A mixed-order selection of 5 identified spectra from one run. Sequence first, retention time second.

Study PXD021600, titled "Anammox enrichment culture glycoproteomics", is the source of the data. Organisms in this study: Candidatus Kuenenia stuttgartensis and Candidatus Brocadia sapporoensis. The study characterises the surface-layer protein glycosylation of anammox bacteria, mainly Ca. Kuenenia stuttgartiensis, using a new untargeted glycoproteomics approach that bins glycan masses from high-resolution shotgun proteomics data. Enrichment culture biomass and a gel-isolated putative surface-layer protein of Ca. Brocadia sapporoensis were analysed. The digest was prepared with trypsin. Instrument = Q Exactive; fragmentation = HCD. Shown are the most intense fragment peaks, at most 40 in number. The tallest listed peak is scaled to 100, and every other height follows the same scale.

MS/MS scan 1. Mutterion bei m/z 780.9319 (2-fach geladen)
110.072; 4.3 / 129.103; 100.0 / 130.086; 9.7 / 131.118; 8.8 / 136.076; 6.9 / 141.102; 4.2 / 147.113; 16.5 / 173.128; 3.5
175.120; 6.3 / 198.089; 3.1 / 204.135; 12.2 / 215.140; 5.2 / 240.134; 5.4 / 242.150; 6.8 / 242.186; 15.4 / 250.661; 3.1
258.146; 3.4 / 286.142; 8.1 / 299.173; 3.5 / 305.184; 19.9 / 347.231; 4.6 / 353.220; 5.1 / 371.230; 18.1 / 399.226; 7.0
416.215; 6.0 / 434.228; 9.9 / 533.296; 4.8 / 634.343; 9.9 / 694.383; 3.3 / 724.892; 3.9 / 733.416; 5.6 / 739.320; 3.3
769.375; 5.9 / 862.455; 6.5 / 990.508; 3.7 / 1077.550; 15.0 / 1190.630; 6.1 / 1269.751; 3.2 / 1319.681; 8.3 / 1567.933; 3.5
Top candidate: LKELSQEVTVETGK (0.99)
Matched peaks:
y1-H2O 129.103
y1-NH3 130.086
y1 147.113
y2 204.135
int(KE-H2O) 240.134
b2 242.186
int(KE) 258.146
y3 305.184
b3-H2O 353.220
b3 371.230
y4-H2O 416.215
y4 434.228
y5 533.296
y6 634.343
y7 733.416
y8 862.455
y9 990.508
y10 1077.550
y11 1190.630
y12 1319.681
Retention time: 39.3 min

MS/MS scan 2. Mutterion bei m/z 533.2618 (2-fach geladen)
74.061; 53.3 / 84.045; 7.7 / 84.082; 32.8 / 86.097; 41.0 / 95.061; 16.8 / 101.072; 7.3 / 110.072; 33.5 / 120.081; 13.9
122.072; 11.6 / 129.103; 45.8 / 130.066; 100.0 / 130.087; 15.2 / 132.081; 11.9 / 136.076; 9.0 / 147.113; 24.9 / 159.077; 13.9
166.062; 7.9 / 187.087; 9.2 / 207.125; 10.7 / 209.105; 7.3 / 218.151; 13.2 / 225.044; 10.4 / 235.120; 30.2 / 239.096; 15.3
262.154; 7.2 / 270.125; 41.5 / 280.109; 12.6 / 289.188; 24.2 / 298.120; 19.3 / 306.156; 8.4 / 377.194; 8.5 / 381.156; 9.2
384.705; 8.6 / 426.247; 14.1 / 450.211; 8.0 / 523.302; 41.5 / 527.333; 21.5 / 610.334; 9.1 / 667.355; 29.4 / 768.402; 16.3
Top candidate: (-17.03)-QWTGSPHAAK (0.99)
Matched peaks:
imm(T) 74.061
a1 84.045
imm(K-NH3) 84.082
imm(Q) 101.072
imm(H) 110.072
y1-H2O 129.103
y1-NH3 130.087
y1 147.113
y2 218.151
y5(2+) 262.154
a2 270.125
b2-H2O 280.109
y3 289.188
b2 298.120
int(PHA) 306.156
int(PHAA) 377.194
b3-H2O 381.156
y8(2+) 384.705
y4 426.247
y5 523.302
y6 610.334
y7 667.355
y8 768.402
Retention time: 27.1 min

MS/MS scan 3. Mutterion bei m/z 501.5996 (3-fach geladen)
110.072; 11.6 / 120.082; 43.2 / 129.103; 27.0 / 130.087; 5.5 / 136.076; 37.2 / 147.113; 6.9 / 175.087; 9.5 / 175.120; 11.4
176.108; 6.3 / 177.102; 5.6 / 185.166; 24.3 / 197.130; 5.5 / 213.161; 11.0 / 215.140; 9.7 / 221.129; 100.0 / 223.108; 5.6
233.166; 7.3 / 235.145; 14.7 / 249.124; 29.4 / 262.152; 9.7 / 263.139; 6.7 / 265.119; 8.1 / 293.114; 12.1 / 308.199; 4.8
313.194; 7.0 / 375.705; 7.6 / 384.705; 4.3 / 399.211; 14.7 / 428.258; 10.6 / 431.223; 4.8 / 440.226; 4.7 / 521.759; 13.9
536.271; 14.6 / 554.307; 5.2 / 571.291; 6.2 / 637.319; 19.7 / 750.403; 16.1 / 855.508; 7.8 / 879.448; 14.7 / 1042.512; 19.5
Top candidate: TFIVYELTHHSR (0.99)
Matched peaks:
imm(H) 110.072
imm(F) 120.082
imm(Y) 136.076
y1 175.120
int(IV-CO) 185.166
int(LT-H2O) 197.130
int(IV) 213.161
int(LT) 215.140
a2 221.129
int(VY-CO) 235.145
b2 249.124
y2 262.152
int(VY) 263.139
int(YE-CO) 265.119
int(YE) 293.114
y6(2+) 375.705
y3 399.211
y7-H2O(2+) 431.223
y7(2+) 440.226
y8(2+) 521.759
y4 536.271
y9(2+) 571.291
y5 637.319
y6 750.403
y7 879.448
y8 1042.512
Retention time: 54.7 min

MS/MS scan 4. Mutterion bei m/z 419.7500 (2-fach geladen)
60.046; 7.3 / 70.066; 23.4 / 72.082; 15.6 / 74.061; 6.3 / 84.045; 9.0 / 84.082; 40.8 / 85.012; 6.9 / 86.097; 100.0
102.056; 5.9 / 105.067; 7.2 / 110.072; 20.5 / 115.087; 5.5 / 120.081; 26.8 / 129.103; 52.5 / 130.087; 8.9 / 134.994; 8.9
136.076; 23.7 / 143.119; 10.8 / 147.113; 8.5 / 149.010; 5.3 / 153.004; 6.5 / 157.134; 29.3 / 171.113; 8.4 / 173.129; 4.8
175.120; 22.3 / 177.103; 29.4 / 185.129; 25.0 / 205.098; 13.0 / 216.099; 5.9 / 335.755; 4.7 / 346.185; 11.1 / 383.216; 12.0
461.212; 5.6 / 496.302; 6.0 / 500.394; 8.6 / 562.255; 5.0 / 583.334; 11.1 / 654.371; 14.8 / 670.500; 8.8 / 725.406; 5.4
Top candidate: LAASIAHR (0.99)
Matched peaks:
imm(S) 60.046
imm(L/I) 86.097
imm(H) 110.072
a2 157.134
y1 175.120
b2 185.129
y3 383.216
y4 496.302
y5 583.334
y6 654.371
y7 725.406
Retention time: 10.6 min

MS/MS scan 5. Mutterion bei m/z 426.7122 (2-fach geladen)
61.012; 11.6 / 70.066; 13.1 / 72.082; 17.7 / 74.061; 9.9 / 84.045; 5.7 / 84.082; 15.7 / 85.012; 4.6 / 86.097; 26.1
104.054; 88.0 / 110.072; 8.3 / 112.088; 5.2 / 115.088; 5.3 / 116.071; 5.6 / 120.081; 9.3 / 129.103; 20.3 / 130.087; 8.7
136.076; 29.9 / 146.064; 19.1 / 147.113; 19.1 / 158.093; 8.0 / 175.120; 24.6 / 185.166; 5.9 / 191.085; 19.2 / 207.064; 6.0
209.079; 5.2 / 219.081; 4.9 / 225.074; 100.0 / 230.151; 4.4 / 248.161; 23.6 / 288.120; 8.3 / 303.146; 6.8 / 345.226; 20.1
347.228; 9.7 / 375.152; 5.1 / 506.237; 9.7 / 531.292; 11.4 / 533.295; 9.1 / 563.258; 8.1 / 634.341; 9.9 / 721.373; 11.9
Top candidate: MSTGEVTK (0.99)
Matched peaks:
imm(V) 72.082
imm(T) 74.061
imm(E-H2O) 84.045
imm(K-NH3) 84.082
imm(M) 104.054
y1-H2O 129.103
y1-NH3 130.087
y1 147.113
a2 191.085
b2 219.081
y2-H2O 230.151
y2 248.161
int(TGE) 288.120
y3 347.228
int(STGE) 375.152
y5 533.295
y6 634.341
y7 721.373
Likely co-fragmented peptide: YRADGIR, 2+, precursor 425.73. Ions: y1 175.120, y3 345.226, b4 506.237, y5 531.292, b5 563.258
Retention time: 7.5 min